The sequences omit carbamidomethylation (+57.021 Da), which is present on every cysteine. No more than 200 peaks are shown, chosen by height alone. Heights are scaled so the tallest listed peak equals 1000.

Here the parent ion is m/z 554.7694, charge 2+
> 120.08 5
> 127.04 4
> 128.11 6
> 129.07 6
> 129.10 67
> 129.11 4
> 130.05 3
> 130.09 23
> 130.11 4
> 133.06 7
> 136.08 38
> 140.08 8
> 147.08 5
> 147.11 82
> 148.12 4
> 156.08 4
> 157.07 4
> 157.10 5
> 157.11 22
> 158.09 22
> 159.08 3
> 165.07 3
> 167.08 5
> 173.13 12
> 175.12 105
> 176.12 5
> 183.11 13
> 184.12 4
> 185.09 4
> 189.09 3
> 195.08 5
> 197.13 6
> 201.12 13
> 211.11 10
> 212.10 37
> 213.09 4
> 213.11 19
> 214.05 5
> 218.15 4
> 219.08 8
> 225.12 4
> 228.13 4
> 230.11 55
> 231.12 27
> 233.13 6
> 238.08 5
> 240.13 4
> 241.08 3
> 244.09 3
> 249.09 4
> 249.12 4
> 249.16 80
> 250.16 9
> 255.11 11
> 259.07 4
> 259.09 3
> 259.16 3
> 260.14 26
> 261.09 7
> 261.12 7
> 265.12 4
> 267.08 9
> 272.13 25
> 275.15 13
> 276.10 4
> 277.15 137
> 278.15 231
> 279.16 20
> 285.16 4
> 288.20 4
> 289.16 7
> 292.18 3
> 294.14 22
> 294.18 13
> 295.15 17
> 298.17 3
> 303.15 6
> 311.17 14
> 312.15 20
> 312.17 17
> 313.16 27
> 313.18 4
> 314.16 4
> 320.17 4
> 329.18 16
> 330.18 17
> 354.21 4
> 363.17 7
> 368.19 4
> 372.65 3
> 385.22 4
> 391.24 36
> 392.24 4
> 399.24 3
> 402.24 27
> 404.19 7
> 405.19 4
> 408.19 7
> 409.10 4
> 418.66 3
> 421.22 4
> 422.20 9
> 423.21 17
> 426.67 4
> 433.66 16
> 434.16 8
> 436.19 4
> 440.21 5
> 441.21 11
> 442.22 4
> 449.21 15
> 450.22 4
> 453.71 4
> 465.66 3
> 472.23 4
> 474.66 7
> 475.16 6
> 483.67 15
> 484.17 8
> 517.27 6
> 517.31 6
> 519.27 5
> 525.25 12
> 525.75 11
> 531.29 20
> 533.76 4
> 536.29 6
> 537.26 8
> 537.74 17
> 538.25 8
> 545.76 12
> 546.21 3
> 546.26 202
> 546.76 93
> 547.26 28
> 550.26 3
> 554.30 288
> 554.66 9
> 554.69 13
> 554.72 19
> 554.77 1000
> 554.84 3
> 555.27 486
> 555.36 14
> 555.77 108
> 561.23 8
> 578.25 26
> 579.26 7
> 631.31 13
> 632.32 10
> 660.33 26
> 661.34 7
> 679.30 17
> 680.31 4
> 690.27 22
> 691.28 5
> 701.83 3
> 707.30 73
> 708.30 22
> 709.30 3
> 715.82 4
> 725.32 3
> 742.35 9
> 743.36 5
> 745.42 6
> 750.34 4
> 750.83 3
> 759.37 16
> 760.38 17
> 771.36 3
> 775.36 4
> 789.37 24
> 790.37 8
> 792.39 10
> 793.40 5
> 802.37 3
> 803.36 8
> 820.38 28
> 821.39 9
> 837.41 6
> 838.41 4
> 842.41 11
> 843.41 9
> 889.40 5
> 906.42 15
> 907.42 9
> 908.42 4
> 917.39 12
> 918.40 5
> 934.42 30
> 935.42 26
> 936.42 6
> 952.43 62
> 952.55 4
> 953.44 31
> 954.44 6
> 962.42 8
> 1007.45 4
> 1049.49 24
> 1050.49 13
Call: REYEEVQR [0.70] or ERYEEVQR [0.05]
The peaks leave doubt about the order of one residue pair.
Assignments under the best match: 175.12 -> y1+ +R, 402.24 -> y3+ +VQ, 531.29 -> y4+ +E, 660.33 -> y5+ +E, 952.43 -> y7+ +EY, 449.21 -> b3+ +REY, 578.25 -> b4+ +E, 707.30 -> b5+ +E, 934.42 -> b7+ +VQ, 157.11 -> y1-H2O+, 158.09 -> y1-NH3+, 385.22 -> y3-NH3+, 561.23 -> b4-NH3+, 690.27 -> b5-NH3+, 917.39 -> b7-NH3+, 129.11 -> a1+, 421.22 -> a3+, 550.26 -> a4+, 679.30 -> a5+, 545.76 -> p-H2O++, 546.26 -> p-NH3++, 554.77 -> p++, 136.08 -> Imm-Y, 176.12 -> y1+ isotope, 450.22 -> b3+ isotope, 546.76 -> p-NH3++ isotope, 547.26 -> p-NH3++ 2nd isotope, 555.27 -> p++ isotope, 555.77 -> p++ 2nd isotope, 579.26 -> b4+ isotope, 661.34 -> y5+ isotope, 680.31 -> a5+ isotope, 691.28 -> b5-NH3+ isotope, 708.30 -> b5+ isotope, 709.30 -> b5+ 2nd isotope, 918.40 -> b7-NH3+ isotope, 935.42 -> b7+ isotope, 936.42 -> b7+ 2nd isotope, 953.44 -> y7+ isotope, 954.44 -> y7+ 2nd isotope
Probably mixed in: VTM(ox)QNLNDR, 2+, precursor 553.76. Ions: 201.12 -> b2+, 404.19 -> y3+, 517.27 -> y4+, 631.31 -> y5+, 759.37 -> y6+, 1007.45 -> y8+

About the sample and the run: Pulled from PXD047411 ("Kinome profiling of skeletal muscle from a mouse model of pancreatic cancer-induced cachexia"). Source organism: Mus musculus. The study examines how pancreatic cancer-induced cachexia changes the active kinome of skeletal muscle. Mice received orthotopic pancreatic cancer cells or a sham surgery. Quadriceps muscle was collected when tumour-bearing mice showed cachexia and was profiled by kinase inhibitor bead enrichment and LC-MS/MS. Experimental condition: strain: C57BL/6J; material: quadriceps muscle; extract: multiplexed kinase inhibitor bead enrichment. Proteolytic enzyme: trypsin. Setup: Q Exactive HF, HCD.